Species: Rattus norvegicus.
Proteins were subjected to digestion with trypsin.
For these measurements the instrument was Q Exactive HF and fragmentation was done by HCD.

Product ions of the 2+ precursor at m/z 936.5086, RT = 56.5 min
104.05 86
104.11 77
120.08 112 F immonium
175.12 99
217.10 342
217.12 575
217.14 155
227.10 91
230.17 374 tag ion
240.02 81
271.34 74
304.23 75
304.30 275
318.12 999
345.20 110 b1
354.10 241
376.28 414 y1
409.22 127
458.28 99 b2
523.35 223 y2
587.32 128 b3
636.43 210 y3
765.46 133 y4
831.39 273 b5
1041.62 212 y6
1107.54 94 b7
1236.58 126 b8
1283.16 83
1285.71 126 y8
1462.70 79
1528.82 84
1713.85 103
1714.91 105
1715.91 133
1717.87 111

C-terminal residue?
Lysine, written K.

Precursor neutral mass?
1871.003 Da, calculated as (m/z − 1.00728) × 2.

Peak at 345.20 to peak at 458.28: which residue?
Gap of 113.08 observed, consistent with residue mass 113.08 for leucine or isoleucine (L/I).

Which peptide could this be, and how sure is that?
- [TMT6plex]-DLEEDLYELFK[TMT6plex]	0.99

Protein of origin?
Phosphatidylinositol 4-kinase type 2-alpha (Pi4k2a, Q99M64), residues 395 to 405.

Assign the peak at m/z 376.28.
m/z 376.28 represents y1, namely the last residue (K), charge 1+.

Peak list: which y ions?
y1, y2, y3, y4, y6 and y8.